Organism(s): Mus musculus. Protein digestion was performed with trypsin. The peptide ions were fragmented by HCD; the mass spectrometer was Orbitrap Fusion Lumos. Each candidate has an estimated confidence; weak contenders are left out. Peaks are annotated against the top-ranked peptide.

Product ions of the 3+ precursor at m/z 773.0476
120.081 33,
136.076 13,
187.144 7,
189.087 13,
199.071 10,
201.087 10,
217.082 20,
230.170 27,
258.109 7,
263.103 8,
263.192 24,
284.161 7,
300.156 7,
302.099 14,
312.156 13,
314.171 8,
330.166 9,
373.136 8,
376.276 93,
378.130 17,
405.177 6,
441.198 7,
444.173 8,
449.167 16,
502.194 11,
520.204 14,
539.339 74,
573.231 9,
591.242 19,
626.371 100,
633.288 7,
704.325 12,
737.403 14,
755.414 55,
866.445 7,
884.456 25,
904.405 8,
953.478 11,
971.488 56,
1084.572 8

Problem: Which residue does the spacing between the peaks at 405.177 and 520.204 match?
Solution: The interval measures 115.027 and matches aspartate (D), residue mass 115.027.

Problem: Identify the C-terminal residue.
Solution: Residue: lysine (K).

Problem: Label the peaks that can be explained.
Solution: 376.276 is y1 | 539.339 is y2 | 626.371 is y3 | 755.414 is y4 | 884.456 is y5 | 971.488 is y6 | 1084.572 is y7 | 405.177 is b4 | 520.204 is b5 | 591.242 is b6 | 704.325 is b7 | 904.405 is b9 | 737.403 is y4-18 | 866.445 is y5-18 | 953.478 is y6-18 | 502.194 is b5-18 | 573.231 is b6-18 | 189.087 is int. DT-28 | 199.071 is int. DT-18 | 201.087 is int. AE | 217.082 is int. DT | 263.103 is int. FD | 300.156 is int. DAI | 302.099 is int. DDA | 312.156 is int. LDT-18 | 314.171 is int. IAE | 330.166 is int. LDT | 378.130 is int. FDD | 449.167 is int. AFDD | 120.081 is F immonium | 136.076 is Y immonium | 230.170 is tag ion

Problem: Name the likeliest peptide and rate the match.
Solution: AAFDDAIAELDTLSEESYK(tmt)
Posterior probability: 99%

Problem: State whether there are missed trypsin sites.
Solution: No.

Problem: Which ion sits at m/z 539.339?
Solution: The peak at m/z 539.339 belongs to y2, i.e. the last 2 residues (YK), charge 1+.

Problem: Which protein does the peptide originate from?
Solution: 14-3-3 protein epsilon (Ywhae, P62259), residues 197 to 215.

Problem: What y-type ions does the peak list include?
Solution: y1, y2, y3, y4, y5, y6 and y7.